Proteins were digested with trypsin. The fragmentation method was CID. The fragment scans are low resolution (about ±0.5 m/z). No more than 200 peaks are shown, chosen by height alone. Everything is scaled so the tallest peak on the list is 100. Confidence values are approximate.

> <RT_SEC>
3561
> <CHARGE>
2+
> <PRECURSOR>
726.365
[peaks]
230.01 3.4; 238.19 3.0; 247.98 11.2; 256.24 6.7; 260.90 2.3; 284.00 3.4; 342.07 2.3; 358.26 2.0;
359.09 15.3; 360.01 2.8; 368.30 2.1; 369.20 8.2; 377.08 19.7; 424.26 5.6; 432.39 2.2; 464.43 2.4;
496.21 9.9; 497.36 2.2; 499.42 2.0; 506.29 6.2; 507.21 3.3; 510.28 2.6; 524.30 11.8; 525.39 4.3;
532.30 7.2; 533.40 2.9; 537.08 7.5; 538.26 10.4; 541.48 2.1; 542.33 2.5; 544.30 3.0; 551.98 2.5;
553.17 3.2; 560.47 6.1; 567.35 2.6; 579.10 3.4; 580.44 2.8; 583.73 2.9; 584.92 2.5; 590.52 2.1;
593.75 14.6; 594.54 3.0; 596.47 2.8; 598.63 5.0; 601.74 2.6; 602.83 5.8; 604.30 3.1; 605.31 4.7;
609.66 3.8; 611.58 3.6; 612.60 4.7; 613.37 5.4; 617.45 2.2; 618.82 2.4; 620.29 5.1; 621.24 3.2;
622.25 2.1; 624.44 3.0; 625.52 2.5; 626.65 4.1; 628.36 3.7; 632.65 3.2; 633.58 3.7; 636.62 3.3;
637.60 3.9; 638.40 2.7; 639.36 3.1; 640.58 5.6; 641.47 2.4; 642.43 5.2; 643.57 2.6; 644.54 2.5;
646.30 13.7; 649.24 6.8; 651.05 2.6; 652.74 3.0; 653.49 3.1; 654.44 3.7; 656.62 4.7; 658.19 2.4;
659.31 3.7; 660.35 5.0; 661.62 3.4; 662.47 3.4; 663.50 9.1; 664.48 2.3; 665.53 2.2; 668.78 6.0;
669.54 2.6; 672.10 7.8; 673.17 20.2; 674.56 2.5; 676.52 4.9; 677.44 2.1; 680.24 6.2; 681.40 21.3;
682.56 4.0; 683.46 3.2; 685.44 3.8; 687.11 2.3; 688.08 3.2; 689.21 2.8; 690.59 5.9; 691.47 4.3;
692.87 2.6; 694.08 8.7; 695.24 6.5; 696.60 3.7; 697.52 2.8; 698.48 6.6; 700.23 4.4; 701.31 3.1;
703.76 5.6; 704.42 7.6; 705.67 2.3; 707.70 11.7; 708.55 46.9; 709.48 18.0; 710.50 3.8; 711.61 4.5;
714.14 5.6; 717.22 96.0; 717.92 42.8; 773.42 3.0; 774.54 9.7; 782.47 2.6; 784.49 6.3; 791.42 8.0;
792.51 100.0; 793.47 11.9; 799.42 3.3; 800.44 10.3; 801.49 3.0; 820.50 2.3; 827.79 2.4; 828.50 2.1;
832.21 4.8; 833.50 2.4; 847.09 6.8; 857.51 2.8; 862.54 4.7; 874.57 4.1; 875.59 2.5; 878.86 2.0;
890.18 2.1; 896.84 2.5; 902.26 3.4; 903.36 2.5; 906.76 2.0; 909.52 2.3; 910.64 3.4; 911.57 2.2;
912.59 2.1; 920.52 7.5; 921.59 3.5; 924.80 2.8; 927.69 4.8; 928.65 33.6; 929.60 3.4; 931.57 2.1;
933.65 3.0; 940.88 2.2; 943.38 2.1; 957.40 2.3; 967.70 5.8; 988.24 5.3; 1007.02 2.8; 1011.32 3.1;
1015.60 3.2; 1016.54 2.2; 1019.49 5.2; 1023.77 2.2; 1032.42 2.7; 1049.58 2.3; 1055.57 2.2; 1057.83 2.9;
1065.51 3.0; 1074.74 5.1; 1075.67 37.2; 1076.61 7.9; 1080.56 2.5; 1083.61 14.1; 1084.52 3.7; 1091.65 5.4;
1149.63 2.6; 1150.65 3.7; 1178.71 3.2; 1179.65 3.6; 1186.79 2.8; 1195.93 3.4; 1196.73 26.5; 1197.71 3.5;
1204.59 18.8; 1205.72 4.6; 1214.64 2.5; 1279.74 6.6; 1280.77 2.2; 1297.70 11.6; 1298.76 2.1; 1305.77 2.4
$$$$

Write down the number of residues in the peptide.
Peptide length = 11 residues.

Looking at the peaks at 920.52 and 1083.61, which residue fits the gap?
A difference of 163.09 is observed; it matches tyrosine (Y), residue mass 163.06.

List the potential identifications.
C(cam)SEFK(+8)PYYLTK(+8) (confidence 99%)

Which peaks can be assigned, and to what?
247.98 -> b2; 256.24 -> y2; 359.09 -> b3-H2O; 360.01 -> b3-H2O M+1; 369.20 -> y3; 377.08 -> b3; 496.21 -> a4; 506.29 -> b4-H2O; 524.30 -> b4; 525.39 -> b4 M+1; 532.30 -> y4; 533.40 -> y4 M+1; 538.26 -> y8(2+); 646.30 -> y10(2+); 660.35 -> b5; 717.22 -> p-H2O(2+); 774.54 -> y6-H2O; 792.51 -> y6; 793.47 -> y6 M+1; 920.52 -> b7; 921.59 -> b7 M+1; 928.65 -> y7; 929.60 -> y7 M+1; 1075.67 -> y8; 1076.61 -> y8 M+1; 1083.61 -> b8; 1084.52 -> b8 M+1; 1196.73 -> b9; 1197.71 -> b9 M+1; 1204.59 -> y9; 1205.72 -> y9 M+1; 1297.70 -> b10; 1298.76 -> b10 M+1

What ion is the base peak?
That peak, m/z 792.51, is y6: the last 6 residues (PYYLTK), charge 1+.

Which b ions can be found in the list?
b2, b3, b4, b5, b7, b8, b9 and b10.

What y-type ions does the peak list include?
y2, y3, y4, y6, y7, y8, y9 and y10.

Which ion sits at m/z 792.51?
The ion observed at m/z 792.51 is y6. It represents the last 6 residues (PYYLTK), charge 1+.